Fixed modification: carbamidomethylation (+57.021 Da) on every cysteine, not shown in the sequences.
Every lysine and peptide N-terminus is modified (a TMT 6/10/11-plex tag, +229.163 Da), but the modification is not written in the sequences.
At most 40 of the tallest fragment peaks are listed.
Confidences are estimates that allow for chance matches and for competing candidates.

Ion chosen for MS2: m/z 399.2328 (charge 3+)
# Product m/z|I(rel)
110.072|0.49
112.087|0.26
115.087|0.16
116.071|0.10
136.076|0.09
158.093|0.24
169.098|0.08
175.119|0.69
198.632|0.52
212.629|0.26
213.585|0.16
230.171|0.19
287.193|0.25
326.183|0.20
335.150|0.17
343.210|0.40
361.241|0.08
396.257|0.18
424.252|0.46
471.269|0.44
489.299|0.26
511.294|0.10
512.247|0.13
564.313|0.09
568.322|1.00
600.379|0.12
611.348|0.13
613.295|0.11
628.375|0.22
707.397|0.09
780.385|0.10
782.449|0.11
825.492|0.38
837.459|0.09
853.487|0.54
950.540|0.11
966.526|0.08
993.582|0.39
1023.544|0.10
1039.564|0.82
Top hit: GGQRPGAPAR, 99%
Formula: C47[13C]4H87N18[15N]O14 | Precursor mass error: -1.6 ppm | Bond coverage: 7 of 9 | Organism: Homo sapiens | Residues the ladder does not order: G2-R4
Annotated peaks:
112.087,Imm-R-NH3
158.093,y1-NH3+
169.098,internal AP
175.119,y1+
230.171,cleaved tag
287.193,b1+
326.183,y3-NH3+
343.210,y3+
471.269,y5+
511.294,b9++
568.322,y6+
600.379,a4+
611.348,b4-NH3+
628.375,b4+
707.397,y7-NH3+
782.449,b6+
825.492,a7+
853.487,b7+
950.540,b8+

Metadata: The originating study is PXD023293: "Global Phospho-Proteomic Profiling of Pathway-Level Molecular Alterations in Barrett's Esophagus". In terms of species, the sample is from Homo sapiens. The sample: material: esophageal biopsy; multiplexed: Barrett's esophagus, paired adjacent normal and non-Barrett's control biopsies. The protease here was trypsin. MS instrument: Q Exactive HF-X. The peak lists were processed by MaxQuant, which moves fragments of known charge to their 1+ m/z.